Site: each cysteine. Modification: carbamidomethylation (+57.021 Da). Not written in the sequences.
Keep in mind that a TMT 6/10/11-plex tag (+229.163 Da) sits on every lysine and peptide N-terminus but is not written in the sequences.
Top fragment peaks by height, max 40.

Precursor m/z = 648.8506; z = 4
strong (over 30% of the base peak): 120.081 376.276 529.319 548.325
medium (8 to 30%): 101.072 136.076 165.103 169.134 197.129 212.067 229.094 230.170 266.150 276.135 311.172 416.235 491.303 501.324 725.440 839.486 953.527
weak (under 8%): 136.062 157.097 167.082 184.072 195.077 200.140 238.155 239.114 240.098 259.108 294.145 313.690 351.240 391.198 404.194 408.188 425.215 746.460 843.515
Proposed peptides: {"EGLPVNNIFQQIS(+79.97)PVVGDK": "near certain, 99%"}
Modified residues: phosphorylation on S13
Chemical formula: C108[13C]8H189N26[15N]2O36P
Monoisotopic mass: 2591.3766 Da
Precursor error: -1.3 ppm
Measured neutral mass: 2591.373 Da
Order not shown by the fragments: E1-G2, P4-V5, I8-S13
Interpreted peaks:
376.276 y(1)
491.303 y(2)
548.325 y(3)
746.460 y(5)
843.515 y(6)
416.235 b(2)
529.319 b(3)
725.440 b(5)
839.486 b(6)
953.527 b(7)
266.150 y(3)-NH3++
501.324 a(3)
157.097 VG internal
169.134 PV-CO internal
197.129 PV internal
229.094 NN internal
276.135 FQ internal
311.172 PVN internal
404.194 FQQ internal
425.215 PVNN internal
101.072 immonium Q
120.081 immonium F
230.170 whole tag

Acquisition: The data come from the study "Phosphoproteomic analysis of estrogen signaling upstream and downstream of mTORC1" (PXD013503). This one is from Homo sapiens. Recorded for this sample: strain: MCF-7; material: cells; mixed conditions: estrogen; estrogen plus rapamycin. Spectra were acquired on Q Exactive.